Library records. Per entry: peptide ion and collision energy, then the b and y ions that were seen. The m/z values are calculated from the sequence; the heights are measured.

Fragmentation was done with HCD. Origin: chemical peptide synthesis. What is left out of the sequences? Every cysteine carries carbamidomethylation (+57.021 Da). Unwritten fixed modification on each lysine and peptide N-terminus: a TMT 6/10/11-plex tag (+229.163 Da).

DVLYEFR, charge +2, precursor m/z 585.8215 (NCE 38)
175.119 / 41.0 [y1]
322.187 / 100.0 [y2]
345.197 / 34.0 [b1]
444.266 / 32.0 [b2]
451.230 / 3.0 [y3]
557.350 / 61.0 [b3]
614.293 / 6.0 [y4]
720.413 / 37.0 [b4]
727.377 / 9.0 [y5]
826.446 / 26.0 [y6]
849.456 / 46.0 [b5]
996.524 / 4.0 [b6]

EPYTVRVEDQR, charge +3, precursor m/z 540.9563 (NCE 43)
175.119 / 19.0 [y1]
303.178 / 100.0 [y2]
359.213 / 35.0 [b1]
418.204 / 4.0 [y3]
456.266 / 10.0 [b2]
488.277 / 7.0 [b6^2]
547.247 / 5.0 [y4]
602.332 / 10.0 [b8^2]
619.329 / 15.0 [b3]
631.828 / 12.0 [y10^2]
646.315 / 9.0 [y5]
659.846 / 37.0 [b9^2]
720.377 / 11.0 [b4]
723.875 / 2.0 [b10^2]
819.445 / 2.0 [b5]

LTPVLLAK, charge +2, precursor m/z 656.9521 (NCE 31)
343.254 / 50.0 [b1]
376.276 / 20.0 [y1]
435.305 / 3.0 [y6^2]
444.302 / 87.0 [b2]
447.313 / 23.0 [y2]
485.829 / 5.0 [y7^2]
560.397 / 21.0 [y3]
640.423 / 15.0 [b4]
673.481 / 21.0 [y4]
753.507 / 19.0 [b5]
772.549 / 5.0 [y5]
866.591 / 16.0 [b6]
869.602 / 100.0 [y6]
937.628 / 10.0 [b7]
970.650 / 42.0 [y7]

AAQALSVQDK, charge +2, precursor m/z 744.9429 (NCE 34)
301.207 / 40.0 [b1]
372.244 / 33.3 [b2]
376.276 / 100.0 [y1]
491.303 / 20.0 [y2]
500.303 / 40.0 [b3]
571.340 / 46.7 [b4]
619.361 / 26.7 [y3]
684.424 / 40.0 [b5]
718.430 / 13.3 [y4]
771.456 / 26.7 [b6]
805.462 / 40.0 [y5]
870.525 / 13.3 [b7]
918.546 / 20.0 [y6]
989.583 / 20.0 [y7]
998.583 / 13.3 [b8]
1113.610 / 33.3 [b9]
1117.641 / 13.3 [y8]
1188.679 / 20.0 [y9]

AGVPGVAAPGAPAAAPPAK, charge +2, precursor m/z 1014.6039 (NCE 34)
301.207 / 4.0 [b1]
358.229 / 12.0 [b2]
376.276 / 7.0 [y1]
447.313 / 2.0 [y2]
457.297 / 53.0 [b3]
544.366 / 7.0 [y3]
554.350 / 1.0 [b4]
588.851 / 3.0 [y11^2]
611.371 / 5.0 [b5]
641.418 / 100.0 [y4]
710.440 / 12.0 [b6]
712.456 / 11.0 [y5]
781.477 / 17.0 [b7]
783.493 / 4.0 [y6]
786.459 / 6.0 [y16^2]
852.514 / 32.0 [b8]
951.582 / 18.0 [y8]
1006.588 / 2.0 [b10]
1022.620 / 1.0 [y9]
1077.625 / 11.0 [b11]
1079.641 / 2.0 [y10]
1176.694 / 20.0 [y11]
1245.715 / 2.0 [b13]
1247.731 / 3.0 [y12]
1316.752 / 4.0 [b14]
1318.768 / 3.0 [y13]
1387.790 / 10.0 [b15]
1571.911 / 6.0 [y16]

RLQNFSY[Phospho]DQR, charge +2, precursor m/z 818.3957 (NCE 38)
175.119 / 16.0 [y1]
303.178 / 100.0 [y2]
386.271 / 11.0 [b1]
418.204 / 1.0 [y3]
444.766 / 1.0 [b5^2]
488.282 / 2.0 [b6^2]
499.355 / 2.0 [b2]
627.414 / 3.0 [b3]
667.311 / 6.0 [b8^2]
731.340 / 3.0 [b9^2]
741.457 / 3.0 [b4]
748.266 / 1.0 [y5]
888.525 / 1.0 [b5]
895.335 / 2.0 [y6]
1009.378 / 2.0 [y7]
1218.587 / 1.0 [b7]
1250.520 / 3.0 [y9]
1333.614 / 14.0 [b8]
1461.672 / 2.0 [b9]

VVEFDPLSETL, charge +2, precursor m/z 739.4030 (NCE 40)
132.102 / 7.0 [y1]
233.150 / 15.0 [y2]
329.239 / 22.0 [b1]
428.307 / 18.0 [b2]
557.350 / 33.0 [b3]
704.418 / 13.0 [b4]
819.445 / 100.0 [b5]
916.498 / 5.0 [b6]
1029.582 / 3.0 [b7]

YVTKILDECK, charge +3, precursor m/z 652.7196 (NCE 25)
532.349 / 22.2 [b5^2]
588.891 / 22.2 [b6^2]
646.405 / 100.0 [b7^2]
665.349 / 55.6 [y3]
710.926 / 22.2 [b8^2]
732.928 / 11.1 [y8^2]
780.376 / 22.2 [y4]
782.463 / 11.1 [y9^2]

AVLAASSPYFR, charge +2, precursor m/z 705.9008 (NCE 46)
175.119 / 100.0 [y1]
301.207 / 98.0 [b1]
322.187 / 11.0 [y2]
400.276 / 69.0 [b2]
485.251 / 2.0 [y3]
513.360 / 69.0 [b3]
582.303 / 19.0 [y4]
584.397 / 66.0 [b4]
655.434 / 31.0 [b5]
669.336 / 6.0 [y5]
742.466 / 15.0 [b6]
756.367 / 3.0 [y6]
827.405 / 6.0 [y7]
829.498 / 5.0 [b7]
898.442 / 9.0 [y8]
1011.526 / 5.0 [y9]
1110.594 / 4.0 [y10]

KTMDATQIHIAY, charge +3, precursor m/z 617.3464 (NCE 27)
182.081 / 4.1 [y1]
253.118 / 2.7 [y2]
366.202 / 2.7 [y3]
467.775 / 8.2 [b4^2]
503.261 / 4.1 [y4]
553.818 / 2.7 [b6^2]
617.847 / 100.0 [b7^2]
674.389 / 74.0 [b8^2]
742.918 / 13.7 [b9^2]

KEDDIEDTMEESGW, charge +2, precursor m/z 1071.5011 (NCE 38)
205.097 / 20.0 [y1]
262.119 / 13.0 [y2]
349.151 / 3.0 [y3]
587.428 / 7.0 [b1]
652.343 / 100.0 [b7^2]
702.867 / 40.0 [b8^2]
716.471 / 3.0 [b2]
768.387 / 11.0 [b9^2]
831.498 / 9.0 [b3]
832.908 / 15.0 [b10^2]
897.429 / 4.0 [b11^2]
946.525 / 19.0 [b4]
1059.609 / 3.0 [b5]
1188.651 / 4.0 [b6]
1303.678 / 10.0 [b7]
1404.726 / 3.0 [b8]